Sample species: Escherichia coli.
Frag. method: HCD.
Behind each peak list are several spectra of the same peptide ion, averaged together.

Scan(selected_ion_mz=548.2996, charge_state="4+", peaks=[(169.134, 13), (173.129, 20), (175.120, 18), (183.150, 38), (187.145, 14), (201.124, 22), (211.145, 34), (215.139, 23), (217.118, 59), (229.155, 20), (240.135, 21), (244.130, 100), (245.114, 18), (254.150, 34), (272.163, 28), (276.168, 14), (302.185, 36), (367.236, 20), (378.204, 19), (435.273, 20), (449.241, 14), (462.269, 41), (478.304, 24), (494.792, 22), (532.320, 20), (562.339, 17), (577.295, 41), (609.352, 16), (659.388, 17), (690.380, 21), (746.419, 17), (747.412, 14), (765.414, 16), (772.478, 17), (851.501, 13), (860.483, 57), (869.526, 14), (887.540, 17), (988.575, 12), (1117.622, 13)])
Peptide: AGKQFVDDLVEKGLLDSVTR
Conf.: 90%
Lower-ranked matches: none
Mods: none
Molecular formula: C96H160N26O32
Monoisotopic mass: 2189.1692 Da
Bonds covered: 8 of 19
From protein: L-serine dehydratase 1 (sdaA, P16095)
Residues: 25-44
Order not shown by the fragments: A1-V10, G13-L14, S17-V18
Assignments: y1 +R (175.120); y2 +T (276.168); y4 +SV (462.269); y5 +D (577.295); y6 +L (690.380); y8 +GL (860.483); y9 +K (988.575); y9^2+ (494.792); y10 +E (1117.622); b3-17 (240.135)